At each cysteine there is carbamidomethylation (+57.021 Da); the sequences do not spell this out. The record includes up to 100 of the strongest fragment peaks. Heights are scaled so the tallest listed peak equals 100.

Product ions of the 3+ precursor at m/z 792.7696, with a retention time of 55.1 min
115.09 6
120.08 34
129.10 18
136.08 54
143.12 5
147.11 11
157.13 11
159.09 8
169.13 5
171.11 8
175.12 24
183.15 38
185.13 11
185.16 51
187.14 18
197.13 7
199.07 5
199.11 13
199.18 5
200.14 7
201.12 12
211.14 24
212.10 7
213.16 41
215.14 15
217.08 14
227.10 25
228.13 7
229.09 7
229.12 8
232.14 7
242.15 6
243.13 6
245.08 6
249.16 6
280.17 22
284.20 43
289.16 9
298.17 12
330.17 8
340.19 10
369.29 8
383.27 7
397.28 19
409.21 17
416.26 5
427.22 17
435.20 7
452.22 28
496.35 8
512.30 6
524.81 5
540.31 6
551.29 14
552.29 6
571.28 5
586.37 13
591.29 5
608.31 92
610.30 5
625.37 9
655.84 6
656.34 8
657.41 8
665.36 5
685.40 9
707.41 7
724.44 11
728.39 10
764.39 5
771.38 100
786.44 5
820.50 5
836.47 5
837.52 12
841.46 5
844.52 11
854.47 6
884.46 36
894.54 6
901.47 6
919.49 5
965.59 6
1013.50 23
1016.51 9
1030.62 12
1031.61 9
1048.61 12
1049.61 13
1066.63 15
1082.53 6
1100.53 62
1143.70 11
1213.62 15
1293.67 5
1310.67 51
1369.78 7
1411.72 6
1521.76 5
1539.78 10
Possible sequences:
1. VIALVNNLGATPLSELYGVYNR [99%]
PTMs: none
Molecular formula: C108H174N28O32
Calculated mass: 2375.2849 Da
Explained intensity: 70%
Bonds covered: 19 of 21
Assigned peaks: 175.12 is y1; 289.16 is y2; 452.22 is y3; 551.29 is y4; 608.31 is y5; 771.38 is y6; 884.46 is y7; 1013.50 is y8; 1100.53 is y9; 1213.62 is y10; 1310.67 is y11; 655.84 is y11 2+; 1411.72 is y12; 1539.78 is y14; 213.16 is b2; 284.20 is b3; 397.28 is b4; 496.35 is b5; 724.44 is b7; 837.52 is b8; 894.54 is b9; 1066.63 is b11; 435.20 is y3-NH3; 591.29 is y5-NH3; 1521.76 is y14-H2O; 707.41 is b7-NH3; 1048.61 is b11-H2O; 185.16 is a2; 369.29 is a4; 143.12 is internal LG-CO; 171.11 is internal LG; 183.15 is internal PL-CO; 199.07 is internal SE-H2O; 199.11 is internal TP; 200.14 is internal NL-CO; 201.12 is internal LS; 211.14 is internal PL; 215.14 is internal EL-CO; 217.08 is internal SE; 228.13 is internal NL; 229.09 is internal NN; 242.15 is internal LGA; 243.13 is internal EL; 280.17 is internal PLS-H2O; 298.17 is internal PLS; 330.17 is internal LSE; 427.22 is internal PLSE; 136.08 is imm Y; 656.34 is y11 2+ isotope; 1049.61 is b11-H2O isotope

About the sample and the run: Experimental condition: organism: human gut metagenome; material: feces (ex vivo cultured gut microbiota). Cleavage enzyme: trypsin. Instrument: Orbitrap Exploris 480 (fragmentation by HCD).